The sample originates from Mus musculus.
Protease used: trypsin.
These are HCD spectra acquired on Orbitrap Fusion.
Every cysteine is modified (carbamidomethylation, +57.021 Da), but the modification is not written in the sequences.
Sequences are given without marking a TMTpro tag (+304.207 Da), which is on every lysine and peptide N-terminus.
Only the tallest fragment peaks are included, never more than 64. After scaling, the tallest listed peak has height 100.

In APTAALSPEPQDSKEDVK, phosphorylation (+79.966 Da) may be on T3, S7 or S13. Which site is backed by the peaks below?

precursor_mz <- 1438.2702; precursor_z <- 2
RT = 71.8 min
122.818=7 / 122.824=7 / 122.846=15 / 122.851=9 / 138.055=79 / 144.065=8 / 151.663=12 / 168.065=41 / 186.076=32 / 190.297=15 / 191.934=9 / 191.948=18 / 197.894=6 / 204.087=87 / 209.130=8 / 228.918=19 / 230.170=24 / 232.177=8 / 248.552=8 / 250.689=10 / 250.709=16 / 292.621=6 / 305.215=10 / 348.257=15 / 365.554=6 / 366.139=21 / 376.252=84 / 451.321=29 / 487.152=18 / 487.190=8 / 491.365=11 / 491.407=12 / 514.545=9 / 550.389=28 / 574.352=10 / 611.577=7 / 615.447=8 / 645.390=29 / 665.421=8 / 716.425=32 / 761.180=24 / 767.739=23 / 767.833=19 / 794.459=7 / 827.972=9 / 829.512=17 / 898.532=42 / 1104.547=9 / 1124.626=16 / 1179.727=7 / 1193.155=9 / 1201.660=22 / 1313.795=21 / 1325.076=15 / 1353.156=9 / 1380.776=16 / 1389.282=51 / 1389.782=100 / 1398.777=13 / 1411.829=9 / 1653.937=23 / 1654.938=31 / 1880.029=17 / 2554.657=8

Modification site S7, peptide APTAALS(ph)PEPQDSKEDVK. The ions b4 at 645.390, b5 at 716.425 and b6 at 829.512 fit S7 and not T3. S7, not S13, is consistent with y6 at 1313.795, y9 at 1653.937 and y11 at 1880.029.

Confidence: almost certain, 99%
Fragment assignments: 305.215 whole tag; 348.257 a1; 376.252 b1; 451.321 y1; 550.389 y2; 574.352 b3; 645.390 b4; 665.421 y3; 716.425 b5; 794.459 y4; 829.512 b6; 898.532 b7-H3PO4; 1124.626 b9-H3PO4; 1201.660 y17-H3PO4 2+; 1313.795 y6; 1389.282 precursor-H3PO4 2+; 1389.782 precursor-H3PO4 2+ 13C; 1653.937 y9; 1654.938 y9 13C; 1880.029 y11